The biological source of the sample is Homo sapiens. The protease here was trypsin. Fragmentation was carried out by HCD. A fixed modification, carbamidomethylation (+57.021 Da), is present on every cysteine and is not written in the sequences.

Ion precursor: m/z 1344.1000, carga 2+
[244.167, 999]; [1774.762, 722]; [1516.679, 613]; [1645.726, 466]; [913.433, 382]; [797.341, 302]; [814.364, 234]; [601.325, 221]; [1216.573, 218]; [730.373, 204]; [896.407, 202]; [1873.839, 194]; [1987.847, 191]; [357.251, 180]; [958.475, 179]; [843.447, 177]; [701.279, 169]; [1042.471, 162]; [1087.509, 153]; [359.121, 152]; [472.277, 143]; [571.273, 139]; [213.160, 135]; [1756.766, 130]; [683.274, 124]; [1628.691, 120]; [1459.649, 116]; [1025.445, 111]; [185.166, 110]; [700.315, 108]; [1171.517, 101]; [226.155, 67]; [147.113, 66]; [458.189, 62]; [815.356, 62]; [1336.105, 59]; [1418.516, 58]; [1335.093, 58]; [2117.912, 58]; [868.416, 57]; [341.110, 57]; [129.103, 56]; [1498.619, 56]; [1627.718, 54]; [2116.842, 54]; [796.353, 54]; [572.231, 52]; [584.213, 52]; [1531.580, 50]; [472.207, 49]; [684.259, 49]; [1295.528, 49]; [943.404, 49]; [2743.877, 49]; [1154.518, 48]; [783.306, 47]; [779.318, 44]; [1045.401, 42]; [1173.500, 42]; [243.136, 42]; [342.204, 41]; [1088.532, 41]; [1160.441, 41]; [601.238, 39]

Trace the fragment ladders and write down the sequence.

The uncharged mass of the precursor at m/z 1344.1000 (2+) is 2686.185 Da.

y series, read from the C-terminus, starting from water plus a proton (19.018):
y1 147.113: +128.095 = K
y2 244.167: +97.054 = P
y3 357.251: +113.084 = L/I
y4 472.277: +115.026 = D
y5 601.325: +129.048 = E
y6 730.373: +129.048 = E
y7 843.447: +113.074 = L/I
y8 958.475: +115.028 = D
y9 1087.509: +129.034 = E
y ion 1459.649: +372.140 = possibly W + W
y ion 1516.679: +57.030 = G
y ion 1645.726: +129.047 = E
y ion 1774.762: +129.036 = E
y ion 1873.839: +99.077 = V
Delta mass, final y ion to intact peptide (MH+): 813.35 = a gap (residues unknown)

In the b series, reading runs from the N-terminus and begins at a proton (1.007):
b2 213.160: +212.153 = a gap that could be L/I + V
b3 342.204: +129.044 = E
b5 571.273: +229.069 = a gap that could be D + N
b6 700.315: +129.042 = E
b7 814.364: +114.049 = N
b8 913.433: +99.069 = V
b9 1042.471: +129.038 = E
b10 1171.517: +129.046 = E

What the steps support is <212.153>E<229.069>ENVEEG<372.140>EDLEEDLPK; they leave the rest open. L = Leu or Ile.

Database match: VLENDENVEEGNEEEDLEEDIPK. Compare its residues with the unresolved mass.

VL weighs 212.152, for the gap of 212.153.
ND weighs 229.070, for the gap of 229.069.
NEE weighs 372.128, for the gap of 372.140.
The peptide's calculated mass is 2686.162 Da.

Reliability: confident, 99%
Peak assignments:
y1-H2O+ 129.103
y1+ 147.113
a2+ 185.166
b2+ 213.160
y2-H2O+ 226.155
internal-LE 243.136
y2+ 244.167
internal-END-H2O 341.110
b3+ 342.204
y3+ 357.251
internal-END 359.121
internal-DENV 458.189
internal-LEND 472.207
y4+ 472.277
b5+ 571.273
y5+ 601.325
b6+ 700.315
y6+ 730.373
b7-H2O+ 796.353
b7-NH3+ 797.341
b7+ 814.364
y7+ 843.447
b8-NH3+ 896.407
b8+ 913.433
y8+ 958.475
b9-NH3+ 1025.445
b9+ 1042.471
y9+ 1087.509
b10+ 1171.517
y20++ 1173.500
y10+ 1216.573
precursor-H2O++ 1335.093
y12+ 1459.649
y13+ 1516.679
y14-H2O+ 1627.718
y14-NH3+ 1628.691
y14+ 1645.726
y15-H2O+ 1756.766
y15+ 1774.762
y16+ 1873.839
y17+ 1987.847